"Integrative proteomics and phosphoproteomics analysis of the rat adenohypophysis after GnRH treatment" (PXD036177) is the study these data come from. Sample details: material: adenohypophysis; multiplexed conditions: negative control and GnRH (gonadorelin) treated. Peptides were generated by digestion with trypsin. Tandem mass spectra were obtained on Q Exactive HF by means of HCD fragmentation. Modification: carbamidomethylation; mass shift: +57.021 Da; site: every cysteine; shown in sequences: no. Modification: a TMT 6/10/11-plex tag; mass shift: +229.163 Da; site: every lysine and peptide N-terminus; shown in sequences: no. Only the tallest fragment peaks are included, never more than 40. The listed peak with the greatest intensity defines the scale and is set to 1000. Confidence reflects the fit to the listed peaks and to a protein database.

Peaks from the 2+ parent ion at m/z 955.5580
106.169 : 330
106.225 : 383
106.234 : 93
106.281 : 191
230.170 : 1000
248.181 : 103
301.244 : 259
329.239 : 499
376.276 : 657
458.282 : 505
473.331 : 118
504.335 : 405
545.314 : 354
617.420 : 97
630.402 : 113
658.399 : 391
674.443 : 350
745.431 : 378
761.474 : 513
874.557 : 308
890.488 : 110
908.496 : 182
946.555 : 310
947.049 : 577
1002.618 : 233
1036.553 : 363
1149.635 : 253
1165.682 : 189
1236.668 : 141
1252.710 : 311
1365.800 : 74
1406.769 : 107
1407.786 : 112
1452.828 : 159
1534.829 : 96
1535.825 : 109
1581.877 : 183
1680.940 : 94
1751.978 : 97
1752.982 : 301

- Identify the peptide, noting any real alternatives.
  {"VESLSYQLSGLQK": 0.99}

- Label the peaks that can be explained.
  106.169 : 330 none
106.225 : 383 none
106.234 : 93 none
106.281 : 191 none
230.170 : 1000 intact tag
248.181 : 103 none
301.244 : 259 a1
329.239 : 499 b1
376.276 : 657 y1
458.282 : 505 b2
473.331 : 118 none
504.335 : 405 y2
545.314 : 354 b3
617.420 : 97 y3
630.402 : 113 a4
658.399 : 391 b4
674.443 : 350 y4
745.431 : 378 b5
761.474 : 513 y5
874.557 : 308 y6
890.488 : 110 b6-H2O
908.496 : 182 b6
946.555 : 310 precursor-H2O 2+
947.049 : 577 precursor-NH3 2+
1002.618 : 233 y7
1036.553 : 363 b7
1149.635 : 253 b8
1165.682 : 189 y8
1236.668 : 141 b9
1252.710 : 311 y9
1365.800 : 74 y10
1406.769 : 107 b11
1407.786 : 112 none
1452.828 : 159 y11
1534.829 : 96 b12
1535.825 : 109 b12 isotope
1581.877 : 183 y12
1680.940 : 94 none
1751.978 : 97 none
1752.982 : 301 none

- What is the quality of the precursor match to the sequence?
  +4.6 ppm, based on a calculated m/z of 955.5536.

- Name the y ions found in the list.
  y1, y2, y3, y4, y5, y6, y7, y8, y9, y10, y11 and y12.